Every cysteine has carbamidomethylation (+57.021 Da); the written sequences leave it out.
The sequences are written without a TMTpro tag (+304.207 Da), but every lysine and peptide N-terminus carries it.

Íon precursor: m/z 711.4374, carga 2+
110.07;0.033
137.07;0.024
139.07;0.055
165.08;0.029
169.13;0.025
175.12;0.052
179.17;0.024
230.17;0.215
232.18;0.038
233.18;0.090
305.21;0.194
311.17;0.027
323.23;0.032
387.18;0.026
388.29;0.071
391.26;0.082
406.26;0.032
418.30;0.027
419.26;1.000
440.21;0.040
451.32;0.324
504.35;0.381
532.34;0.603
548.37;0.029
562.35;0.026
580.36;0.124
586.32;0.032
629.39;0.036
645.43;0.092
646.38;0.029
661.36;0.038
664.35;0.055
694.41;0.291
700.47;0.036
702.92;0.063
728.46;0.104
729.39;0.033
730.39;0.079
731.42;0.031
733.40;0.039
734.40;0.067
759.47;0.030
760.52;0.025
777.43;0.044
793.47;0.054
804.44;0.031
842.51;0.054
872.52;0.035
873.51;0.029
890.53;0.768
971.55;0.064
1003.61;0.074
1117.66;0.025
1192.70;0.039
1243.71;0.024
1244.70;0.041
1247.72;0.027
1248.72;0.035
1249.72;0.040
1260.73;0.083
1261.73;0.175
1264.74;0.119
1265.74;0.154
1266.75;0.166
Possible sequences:
#1 NIPVNEK (firm)
Modified residues: only the fixed ones; Elemental formula: C51[13C]14H110N12[15N]4O18; From protein: Histone deacetylase complex subunit SAP30L (SAP30L, Q9HAJ7); Residues: 149-155; Stretches of unproven order: none
Assignments:
305.21	tag ion
311.17	PVN internal
391.26	a1
419.26	b1
440.21	PVNE internal
451.32	y1
504.35	a2
532.34	b2
562.35	y2-H2O
580.36	y2
629.39	b3
694.41	y3
700.47	a4
702.92	prec-NH3++
728.46	b4
793.47	y4
842.51	b5
872.52	y5-H2O
873.51	y5-NH3
890.53	y5
971.55	b6
1003.61	y6

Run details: Conditions of this sample: organism: Homo sapiens; influenza A virus; strain: A549; material: cells; fraction: F13. Proteolysis was carried out with trypsin. The technique used to fragment the peptides was HCD.